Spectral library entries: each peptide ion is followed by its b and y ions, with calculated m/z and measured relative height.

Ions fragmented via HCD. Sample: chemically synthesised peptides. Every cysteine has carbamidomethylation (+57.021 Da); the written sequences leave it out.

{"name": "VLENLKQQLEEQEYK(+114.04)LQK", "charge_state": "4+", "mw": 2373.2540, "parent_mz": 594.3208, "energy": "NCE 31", "ions": [[147.1128, 569, "y1"], [213.1598, 999, "b2"], [275.1714, 290, "y2"], [315.7003, 20, "y4^2+"], [342.2024, 100, "b3"], [388.2554, 539, "y3"], [397.2320, 150, "y5^2+"], [456.2453, 50, "b4"], [461.7533, 50, "y6^2+"], [477.2744, 70, "b8^2+"], [517.2667, 250, "y11^3+"], [525.7825, 120, "y7^2+"], [533.8164, 30, "b9^2+"], [569.3293, 100, "b5"], [590.3038, 90, "y8^2+"], [602.6512, 30, "y13^3+"], [630.3933, 629, "y4"], [640.3459, 70, "y14^3+"], [654.8251, 80, "y9^2+"], [662.8590, 50, "b11^2+"], [678.3602, 140, "y15^3+"], [697.4243, 30, "b6"], [711.3672, 110, "y10^2+"], [721.3745, 390, "y16^3+"], [726.8883, 30, "b12^2+"], [759.0692, 160, "y17^3+"], [775.3965, 50, "y11^2+"], [791.4096, 60, "b13^2+"], [793.4567, 879, "y5"], [825.4828, 60, "b7"], [839.4258, 70, "y12^2+"], [903.4733, 220, "y13^2+"], [922.4993, 679, "y6"], [953.5414, 70, "b8"], [960.0153, 90, "y14^2+"], [1017.0367, 150, "y15^2+"], [1050.5579, 310, "y7"], [1066.6255, 50, "b9"], [1081.5580, 40, "y16^2+"], [1179.6005, 280, "y8"], [1195.6681, 30, "b10"], [1308.6431, 150, "y9"], [1421.7271, 30, "y10"]]}

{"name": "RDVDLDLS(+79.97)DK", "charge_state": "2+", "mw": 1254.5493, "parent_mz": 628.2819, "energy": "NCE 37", "ions": [[147.1128, 400, "y1"], [262.1397, 100, "y2"], [272.1353, 80, "b2"], [300.1610, 60, "b5^2+"], [371.2037, 30, "b3"], [486.2307, 569, "b4"], [599.3148, 180, "b5"], [714.3417, 999, "b6"], [827.4258, 80, "b7"], [994.4241, 50, "b8"]]}

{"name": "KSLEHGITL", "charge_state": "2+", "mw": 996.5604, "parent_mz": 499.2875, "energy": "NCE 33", "ions": [[132.1019, 220, "y1"], [216.1343, 30, "b2"], [233.1496, 999, "y2"], [298.1635, 200, "b5^2+"], [326.6743, 480, "b6^2+"], [329.2183, 20, "b3"], [346.2336, 20, "y3"], [383.2163, 240, "b7^2+"], [433.7402, 200, "b8^2+"], [458.2609, 60, "b4"], [540.3140, 170, "y5"], [595.3198, 210, "b5"], [652.3413, 609, "b6"], [669.3566, 40, "y6"], [765.4254, 589, "b7"], [782.4407, 60, "y7"], [866.4730, 110, "b8"], [869.4727, 270, "y8"]]}

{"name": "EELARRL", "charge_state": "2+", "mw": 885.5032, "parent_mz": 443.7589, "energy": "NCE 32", "ions": [[132.1019, 40, "y1"], [258.1743, 306, "y4^2+"], [259.0925, 453, "b2"], [288.2030, 173, "y2"], [314.7163, 706, "y5^2+"], [372.1765, 40, "b3"], [378.2116, 999, "b6^2+"], [379.2376, 586, "y6^2+"], [515.3412, 80, "y4"], [599.3148, 146, "b5"], [628.4253, 40, "y5"]]}

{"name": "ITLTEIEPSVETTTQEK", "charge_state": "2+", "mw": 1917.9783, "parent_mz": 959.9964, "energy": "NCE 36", "ions": [[215.1390, 749, "b2"], [276.1554, 90, "y2"], [404.2140, 100, "y3"], [429.2708, 120, "b4"], [505.2617, 320, "y4"], [558.3134, 160, "b5"], [560.2800, 70, "y10^2+"], [606.3093, 280, "y5"], [707.3570, 380, "y6"], [836.3996, 270, "y7"], [935.4680, 80, "y8"], [1119.5529, 999, "y10"], [1248.5955, 190, "y11"], [1361.6794, 160, "y12"]]}

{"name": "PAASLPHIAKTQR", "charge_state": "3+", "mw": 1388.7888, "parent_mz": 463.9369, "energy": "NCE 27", "ions": [[169.0972, 300, "b2"], [175.1190, 144, "y1"], [240.1343, 100, "b3"], [327.1663, 67, "b4"], [337.6847, 333, "b7^2+"], [358.7243, 33, "y6^2+"], [394.2267, 55, "b8^2+"], [404.2252, 78, "y3"], [427.2538, 55, "y7^2+"], [429.7452, 44, "b9^2+"], [440.2504, 78, "b5"], [475.7802, 577, "y8^2+"], [532.3202, 200, "y4"], [537.3031, 89, "b6"], [575.8382, 166, "y10^2+"], [603.3573, 411, "y5"], [611.3568, 943, "y11^2+"], [646.8753, 999, "y12^2+"], [674.3621, 67, "b7"], [716.4413, 211, "y6"], [853.5002, 44, "y7"], [950.5530, 155, "y8"]]}

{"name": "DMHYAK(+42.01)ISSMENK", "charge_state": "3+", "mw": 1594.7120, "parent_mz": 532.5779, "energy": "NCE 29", "ions": [[147.1128, 60, "y1"], [261.1230, 20, "y4^2+"], [261.1557, 220, "y2"], [304.6391, 10, "y5^2+"], [348.1551, 30, "y6^2+"], [384.1336, 170, "b3"], [390.1983, 110, "y3"], [394.6734, 370, "b6^2+"], [451.2155, 10, "b7^2+"], [494.7315, 110, "b8^2+"], [521.2388, 230, "y4"], [547.1970, 180, "b4"], [608.2708, 410, "y5"], [618.2341, 280, "b5"], [675.3295, 10, "y11^2+"], [695.3029, 999, "y6"], [788.3396, 829, "b6"], [808.3869, 240, "y7"], [901.4236, 100, "b7"]]}

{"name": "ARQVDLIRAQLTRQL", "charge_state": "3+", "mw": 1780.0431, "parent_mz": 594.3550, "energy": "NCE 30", "ions": [[132.1019, 200, "y1"], [570.2994, 599, "b5"], [606.3828, 999, "y10^2+"], [777.4597, 200, "y13^2+"]]}

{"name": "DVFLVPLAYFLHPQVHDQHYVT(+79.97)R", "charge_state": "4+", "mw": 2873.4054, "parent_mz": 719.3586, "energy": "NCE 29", "ions": [[175.1190, 60, "y1"], [215.1026, 460, "b2"], [362.1711, 999, "b3"], [475.2551, 709, "b4"], [574.3235, 150, "b5"], [697.6581, 30, "y16^3+"], [730.3275, 110, "y11^2+"], [767.7037, 589, "y18^3+"], [798.8570, 70, "y12^2+"], [800.7265, 100, "y19^3+"], [807.4111, 60, "b20^3+"], [855.3990, 70, "y13^2+"], [928.9332, 60, "y14^2+"], [1010.4649, 110, "y15^2+"], [1045.9834, 180, "y16^2+"], [1151.0519, 170, "y18^2+"]]}